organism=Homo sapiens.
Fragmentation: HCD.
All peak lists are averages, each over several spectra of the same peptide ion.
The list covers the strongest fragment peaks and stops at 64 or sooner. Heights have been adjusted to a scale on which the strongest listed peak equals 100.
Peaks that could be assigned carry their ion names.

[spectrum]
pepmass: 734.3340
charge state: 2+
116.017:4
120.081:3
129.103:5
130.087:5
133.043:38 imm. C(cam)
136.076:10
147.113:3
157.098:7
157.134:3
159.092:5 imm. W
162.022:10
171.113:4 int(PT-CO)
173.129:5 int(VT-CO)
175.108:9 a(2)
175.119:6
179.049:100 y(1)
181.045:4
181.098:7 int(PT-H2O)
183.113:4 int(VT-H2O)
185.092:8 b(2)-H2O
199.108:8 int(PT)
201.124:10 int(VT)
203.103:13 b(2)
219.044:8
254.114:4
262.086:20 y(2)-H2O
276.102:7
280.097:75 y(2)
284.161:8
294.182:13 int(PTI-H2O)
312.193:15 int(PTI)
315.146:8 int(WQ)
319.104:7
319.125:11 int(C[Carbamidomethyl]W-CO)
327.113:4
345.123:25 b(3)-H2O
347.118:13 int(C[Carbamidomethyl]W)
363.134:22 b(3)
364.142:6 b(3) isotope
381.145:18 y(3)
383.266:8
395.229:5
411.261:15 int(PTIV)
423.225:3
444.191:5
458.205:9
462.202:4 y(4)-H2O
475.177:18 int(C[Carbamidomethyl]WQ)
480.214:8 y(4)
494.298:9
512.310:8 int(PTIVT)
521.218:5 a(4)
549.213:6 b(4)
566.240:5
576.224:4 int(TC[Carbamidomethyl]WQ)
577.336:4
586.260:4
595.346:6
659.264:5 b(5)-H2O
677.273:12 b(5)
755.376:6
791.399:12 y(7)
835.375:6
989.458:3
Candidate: TTC[Carbamidomethyl]WQPTIVTTC[Carbamidomethyl]
Probability: 99%
Modified residues: carbamidomethylation on C3 and carbamidomethylation on C12; Formula: C62H98N16O21S2; Calculated monoisotopic mass: 1466.6534 Da; Cleavages seen: 8 of 11; Taxon: Homo sapiens